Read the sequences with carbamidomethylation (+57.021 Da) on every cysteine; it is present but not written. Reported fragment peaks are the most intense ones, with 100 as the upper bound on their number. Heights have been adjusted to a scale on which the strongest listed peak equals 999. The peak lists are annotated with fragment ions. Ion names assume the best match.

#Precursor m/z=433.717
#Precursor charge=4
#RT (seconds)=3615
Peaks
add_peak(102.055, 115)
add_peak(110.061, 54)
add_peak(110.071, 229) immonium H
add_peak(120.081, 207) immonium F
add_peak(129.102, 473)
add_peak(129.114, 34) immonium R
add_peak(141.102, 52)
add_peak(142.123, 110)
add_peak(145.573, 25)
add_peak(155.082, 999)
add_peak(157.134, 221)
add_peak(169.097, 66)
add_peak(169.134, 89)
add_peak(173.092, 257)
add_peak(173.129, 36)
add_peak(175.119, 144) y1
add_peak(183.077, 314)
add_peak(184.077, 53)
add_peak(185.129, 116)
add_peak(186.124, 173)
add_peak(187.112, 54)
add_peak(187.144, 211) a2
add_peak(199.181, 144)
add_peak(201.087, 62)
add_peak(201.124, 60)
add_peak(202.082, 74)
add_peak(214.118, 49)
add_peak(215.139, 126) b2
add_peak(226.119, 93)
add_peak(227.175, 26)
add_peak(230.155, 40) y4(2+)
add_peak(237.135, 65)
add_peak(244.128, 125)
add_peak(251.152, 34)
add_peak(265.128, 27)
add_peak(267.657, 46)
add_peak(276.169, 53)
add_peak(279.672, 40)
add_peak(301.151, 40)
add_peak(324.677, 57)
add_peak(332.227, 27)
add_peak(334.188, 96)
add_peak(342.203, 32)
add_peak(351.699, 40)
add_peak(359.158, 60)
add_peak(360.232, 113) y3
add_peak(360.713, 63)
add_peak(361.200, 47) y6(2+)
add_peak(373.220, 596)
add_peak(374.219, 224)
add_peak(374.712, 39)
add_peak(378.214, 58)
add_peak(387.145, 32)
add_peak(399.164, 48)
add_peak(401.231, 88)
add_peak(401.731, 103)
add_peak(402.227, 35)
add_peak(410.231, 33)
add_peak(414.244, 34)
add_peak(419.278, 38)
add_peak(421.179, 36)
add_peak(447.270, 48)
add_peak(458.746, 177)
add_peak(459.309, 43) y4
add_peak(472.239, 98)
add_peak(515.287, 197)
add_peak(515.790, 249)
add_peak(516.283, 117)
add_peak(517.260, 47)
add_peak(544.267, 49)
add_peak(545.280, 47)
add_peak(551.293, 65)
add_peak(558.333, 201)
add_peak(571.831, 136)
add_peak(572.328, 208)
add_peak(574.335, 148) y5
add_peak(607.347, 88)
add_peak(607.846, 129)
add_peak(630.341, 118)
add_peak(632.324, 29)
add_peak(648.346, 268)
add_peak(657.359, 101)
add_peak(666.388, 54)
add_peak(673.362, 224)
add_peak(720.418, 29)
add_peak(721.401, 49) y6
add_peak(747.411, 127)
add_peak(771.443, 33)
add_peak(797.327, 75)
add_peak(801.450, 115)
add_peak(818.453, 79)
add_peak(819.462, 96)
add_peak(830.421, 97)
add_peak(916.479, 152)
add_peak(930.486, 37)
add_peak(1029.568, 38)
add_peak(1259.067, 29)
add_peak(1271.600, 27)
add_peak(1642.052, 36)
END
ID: ITPAHDFNDFDVGKR
Confidence: probable, 90%
Calculated monoisotopic mass: 1730.8376 Da
Intensity explained: 13%
Residues whose order the peaks leave open: I1-T2, P3-D9, G13-K14
Apparently also in the isolation window: EAPVHLSNVAIIDKDGKPTR/5 at m/z 432.84, with b2 201.087, y2 276.169, y3 373.220, y5 558.333, y6 673.362, y8 916.479, y9 1029.568

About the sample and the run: Peptides were produced with trypsin as the protease. The spectra come from Orbitrap Exploris 480, and fragmentation was by HCD.